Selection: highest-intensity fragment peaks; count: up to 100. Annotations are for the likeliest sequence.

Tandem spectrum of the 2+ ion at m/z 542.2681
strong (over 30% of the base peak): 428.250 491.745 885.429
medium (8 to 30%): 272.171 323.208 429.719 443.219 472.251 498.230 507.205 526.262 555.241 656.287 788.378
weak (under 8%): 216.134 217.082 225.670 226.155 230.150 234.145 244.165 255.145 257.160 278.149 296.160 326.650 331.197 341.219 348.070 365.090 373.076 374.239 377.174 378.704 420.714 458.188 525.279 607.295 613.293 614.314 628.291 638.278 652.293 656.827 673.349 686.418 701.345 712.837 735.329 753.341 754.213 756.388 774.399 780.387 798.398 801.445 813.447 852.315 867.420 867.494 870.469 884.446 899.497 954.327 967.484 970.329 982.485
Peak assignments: 234.145 is y2, 331.197 is y3, 428.250 is y4, 614.314 is y6, 701.345 is y7, 788.378 is y8, 885.429 is y9, 443.219 is y9^2, 982.485 is y10, 491.745 is y10^2, 296.160 is b3, 656.287 is b7, 753.341 is b8, 216.134 is y2-18, 867.420 is y9-18, 278.149 is b3-18, 638.278 is b7-18, 735.329 is b8-18, 628.291 is a7, 226.155 is int. PK, 323.208 is int. PPK, 458.188 is int. PSSGE, 555.241 is int. PPSSGE
Candidate: TPPSSGEPPKS
Probability correct: 0.99
Not ruled out: none
Mods: none
Precursor error: -2.5 ppm
Bonds covered: 8 of 10
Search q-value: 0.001
Observed mass: 1082.522 Da
Cleavage: one end was not made by the enzyme
Order not shown by the fragments: G6-E7, K10-S11

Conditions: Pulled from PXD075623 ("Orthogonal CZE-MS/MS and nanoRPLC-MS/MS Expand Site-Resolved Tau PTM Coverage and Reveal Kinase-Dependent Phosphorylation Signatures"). The sample is from Homo sapiens. Experimental condition: material: recombinant tau protein; treatment: GSK3β in vitro phosphorylation; tau isoform: 2N4R. The protease here was trypsin. Setup: Orbitrap Exploris 480, HCD.